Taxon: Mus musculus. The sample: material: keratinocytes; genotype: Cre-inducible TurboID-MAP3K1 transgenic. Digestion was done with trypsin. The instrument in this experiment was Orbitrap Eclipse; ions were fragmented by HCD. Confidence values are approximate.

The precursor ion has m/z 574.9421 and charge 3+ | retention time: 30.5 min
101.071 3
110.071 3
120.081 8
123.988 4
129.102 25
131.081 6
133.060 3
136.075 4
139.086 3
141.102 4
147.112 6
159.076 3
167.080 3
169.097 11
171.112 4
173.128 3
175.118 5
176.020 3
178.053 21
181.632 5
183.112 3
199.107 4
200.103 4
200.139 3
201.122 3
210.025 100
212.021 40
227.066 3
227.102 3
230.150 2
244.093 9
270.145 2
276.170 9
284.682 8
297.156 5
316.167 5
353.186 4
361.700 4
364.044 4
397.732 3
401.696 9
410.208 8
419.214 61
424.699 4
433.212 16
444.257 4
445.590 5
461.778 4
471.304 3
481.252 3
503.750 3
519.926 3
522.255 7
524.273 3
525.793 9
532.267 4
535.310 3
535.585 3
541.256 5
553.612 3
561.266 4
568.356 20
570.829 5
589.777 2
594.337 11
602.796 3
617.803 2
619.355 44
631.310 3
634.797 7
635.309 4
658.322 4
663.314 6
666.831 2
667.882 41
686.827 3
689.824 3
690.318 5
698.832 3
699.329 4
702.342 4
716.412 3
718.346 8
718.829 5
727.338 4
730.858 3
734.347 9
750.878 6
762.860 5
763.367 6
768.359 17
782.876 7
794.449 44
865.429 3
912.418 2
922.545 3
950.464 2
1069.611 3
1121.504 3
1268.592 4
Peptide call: [Carbamidomethyl]-TPAQFDADELRGAM[Oxidation]K [very weak]
Annotation:
101.07 → imm(Q)
120.08 → imm(F)
129.10 → y1-H2O
131.08 → a1
147.11 → y1
159.08 → b1
230.15 → y2-CH4SO
503.75 → y9 2+
522.26 → y14 3+
553.61 → precursor-CH4SO 3+
561.27 → y10 2+
634.80 → y11 2+
666.83 → y12-CH4SO 2+
689.82 → y12-H2O 2+
690.32 → y12-NH3 2+
698.83 → y12 2+
699.33 → y12 2+ isotope
734.35 → y13 2+
750.88 → y14-CH4SO 2+
782.88 → y14 2+
1268.59 → y11